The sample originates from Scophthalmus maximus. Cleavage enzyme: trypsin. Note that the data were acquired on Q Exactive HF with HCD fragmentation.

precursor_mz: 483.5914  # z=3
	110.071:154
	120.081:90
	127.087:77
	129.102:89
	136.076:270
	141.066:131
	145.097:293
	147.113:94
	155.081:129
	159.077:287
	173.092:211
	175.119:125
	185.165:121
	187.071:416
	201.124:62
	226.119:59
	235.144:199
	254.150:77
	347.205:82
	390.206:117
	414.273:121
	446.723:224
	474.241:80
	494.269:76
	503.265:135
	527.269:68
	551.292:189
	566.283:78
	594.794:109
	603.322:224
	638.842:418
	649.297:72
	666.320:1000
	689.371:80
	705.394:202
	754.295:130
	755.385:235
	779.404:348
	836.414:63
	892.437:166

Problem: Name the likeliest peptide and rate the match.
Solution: ATASILHN(+0.98)LSHQR [95%]

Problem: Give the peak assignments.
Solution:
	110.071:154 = H immonium
	120.081:90 = ?
	127.087:77 = ?
	129.102:89 = ?
	136.076:270 = ?
	141.066:131 = ?
	145.097:293 = a2
	147.113:94 = ?
	155.081:129 = b2-H2O
	159.077:287 = ?
	173.092:211 = b2
	175.119:125 = y1
	185.165:121 = ?
	187.071:416 = ?
	201.124:62 = ?
	226.119:59 = b3-H2O
	235.144:199 = ?
	254.150:77 = ?
	347.205:82 = ?
	390.206:117 = ?
	414.273:121 = ?
	446.723:224 = y7(2+)
	474.241:80 = ?
	494.269:76 = ?
	503.265:135 = y8(2+)
	527.269:68 = y4
	551.292:189 = y9-NH3(2+)
	566.283:78 = ?
	594.794:109 = ?
	603.322:224 = y10(2+)
	638.842:418 = y11(2+)
	649.297:72 = ?
	666.320:1000 = ?
	689.371:80 = y12(2+)
	705.394:202 = ?
	754.295:130 = ?
	755.385:235 = y6
	779.404:348 = ?
	836.414:63 = ?
	892.437:166 = y7